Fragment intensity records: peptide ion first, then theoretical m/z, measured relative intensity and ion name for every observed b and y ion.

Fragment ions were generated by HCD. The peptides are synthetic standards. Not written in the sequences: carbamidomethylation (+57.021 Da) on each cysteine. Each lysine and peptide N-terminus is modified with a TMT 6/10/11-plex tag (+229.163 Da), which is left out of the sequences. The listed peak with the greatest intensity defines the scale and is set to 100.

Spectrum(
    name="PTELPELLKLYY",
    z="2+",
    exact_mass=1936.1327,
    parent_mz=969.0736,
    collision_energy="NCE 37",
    masses=[428.271,557.313,670.397,740.463,767.450,797.005,815.486,878.537,896.493,928.570,1009.577,1041.655,1122.661,1170.697,1267.750,1380.834,1509.877,1610.924],
    heights=[16.0,100.0,77.0,85.0,4.0,49.0,27.0,30.0,29.0,14.0,28.0,15.0,24.0,4.0,64.0,13.0,4.0,3.0],
    annotation=["b2","b3","b4","b9 2+","b5","b10 2+","y4","b11 2+","b6","y5","b7","y6","b8","y7","y8","y9","y10","y11"]
)

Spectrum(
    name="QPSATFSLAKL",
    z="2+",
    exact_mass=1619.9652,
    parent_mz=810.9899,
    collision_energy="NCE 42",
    masses=[358.229,455.282,489.360,542.314,560.397,613.351,673.481,714.398,745.443,760.513,861.467,907.581,948.499,1008.629,1061.583,1079.666,1132.620,1166.698,1263.751],
    heights=[100.0,3.0,25.0,8.0,25.0,9.0,10.0,8.0,2.0,14.0,5.0,8.0,9.0,5.0,4.0,3.0,9.0,2.0,17.0],
    annotation=["b1","b2","y2","b3","y3","b4","y4","b5","b10 2+","y5","b6","y6","b7","y7","b8","y8","b9","y9","y10"]
)

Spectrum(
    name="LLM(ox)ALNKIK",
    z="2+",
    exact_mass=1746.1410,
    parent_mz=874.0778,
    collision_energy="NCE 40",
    masses=[343.254,376.276,456.338,480.834,489.360,537.376,572.895,603.374,629.901,646.412,674.411,686.444,787.495,846.618,901.538,960.661,1073.745,1144.782,1258.796,1291.817,1371.880],
    heights=[100.0,55.0,55.0,5.0,24.0,4.0,7.0,10.0,3.0,4.0,6.0,1.0,4.0,18.0,3.0,31.0,24.0,25.0,3.0,1.0,3.0],
    annotation=["b1","y1","b2","y4 2+","y2","y5 2+","y6 2+","b3","b7 2+","y7 2+","b4","b8 2+","b5","y3","b6","y4","y5","y6","b7","y7","b8"]
)